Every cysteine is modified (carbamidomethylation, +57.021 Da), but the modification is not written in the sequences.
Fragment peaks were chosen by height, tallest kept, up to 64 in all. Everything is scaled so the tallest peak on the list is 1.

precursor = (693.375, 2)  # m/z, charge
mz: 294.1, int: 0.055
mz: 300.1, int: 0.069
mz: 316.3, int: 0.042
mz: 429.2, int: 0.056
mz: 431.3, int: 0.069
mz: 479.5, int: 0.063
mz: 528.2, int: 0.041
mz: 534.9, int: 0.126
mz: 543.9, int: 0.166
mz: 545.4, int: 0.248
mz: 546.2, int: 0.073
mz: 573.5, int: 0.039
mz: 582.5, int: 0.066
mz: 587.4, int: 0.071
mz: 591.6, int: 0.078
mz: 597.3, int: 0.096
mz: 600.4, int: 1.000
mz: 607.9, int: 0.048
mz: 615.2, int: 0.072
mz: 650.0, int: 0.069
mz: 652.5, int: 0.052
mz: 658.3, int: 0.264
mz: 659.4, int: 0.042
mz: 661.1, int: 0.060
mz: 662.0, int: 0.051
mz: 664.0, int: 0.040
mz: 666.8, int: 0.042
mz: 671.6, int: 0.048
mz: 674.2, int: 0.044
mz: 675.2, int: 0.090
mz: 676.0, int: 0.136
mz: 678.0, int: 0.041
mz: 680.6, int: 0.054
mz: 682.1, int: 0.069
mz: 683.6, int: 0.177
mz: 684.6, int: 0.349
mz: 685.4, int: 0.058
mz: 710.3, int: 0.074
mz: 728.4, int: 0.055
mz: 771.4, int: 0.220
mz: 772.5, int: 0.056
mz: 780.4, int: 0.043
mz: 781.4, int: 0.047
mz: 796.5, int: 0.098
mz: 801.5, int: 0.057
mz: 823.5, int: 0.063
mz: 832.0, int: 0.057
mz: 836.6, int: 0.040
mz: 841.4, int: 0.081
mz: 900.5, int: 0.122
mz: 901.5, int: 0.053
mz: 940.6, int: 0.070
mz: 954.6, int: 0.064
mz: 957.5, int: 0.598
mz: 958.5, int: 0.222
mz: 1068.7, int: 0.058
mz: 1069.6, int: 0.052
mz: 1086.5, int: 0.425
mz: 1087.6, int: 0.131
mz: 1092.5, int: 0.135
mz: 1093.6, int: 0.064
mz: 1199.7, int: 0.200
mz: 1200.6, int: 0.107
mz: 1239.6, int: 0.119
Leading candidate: SVIEGELLNHFK
ID confidence: 0.99
Explained intensity: 74%
Bond coverage: 11 of 11
Protein match: Bet v I/Major latex protein domain-containing protein (KP509_01G126000, A0A8T2VKQ7)
Protein's organism: Ceratopteris richardii
Observed mass: 1384.735 Da
Peptide ends: one end was not made by the enzyme
Order not fixed by the main ion series: none
Annotation: 294.1 (y2) | 431.3 (y3) | 545.4 (y4) | 658.3 (y5) | 771.4 (y6) | 900.5 (y7) | 957.5 (y8) | 1086.5 (y9) | 543.9 (y9++) | 1199.7 (y10) | 600.4 (y10++) | 650.0 (y11++) | 300.1 (b3) | 429.2 (b4) | 615.2 (b6) | 728.4 (b7) | 841.4 (b8) | 1092.5 (b10) | 1239.6 (b11) | 528.2 (y4-NH3) | 534.9 (y9-H2O++) | 597.3 (b6-H2O) | 710.3 (b7-H2O) | 823.5 (b8-H2O) | 684.6 (prec-H2O++) | 546.2 (y4 M+1) | 659.4 (y5 M+1) | 772.5 (y6 M+1) | 901.5 (y7 M+1) | 958.5 (y8 M+1) | 1087.6 (y9 M+1) | 1093.6 (b10 M+1) | 1200.6 (y10 M+1)

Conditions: Sample: Ceratopteris richardii. enzyme=trypsin. Note that the instrument was Orbitrap Fusion. Fragment m/z values are accurate only to about 0.5.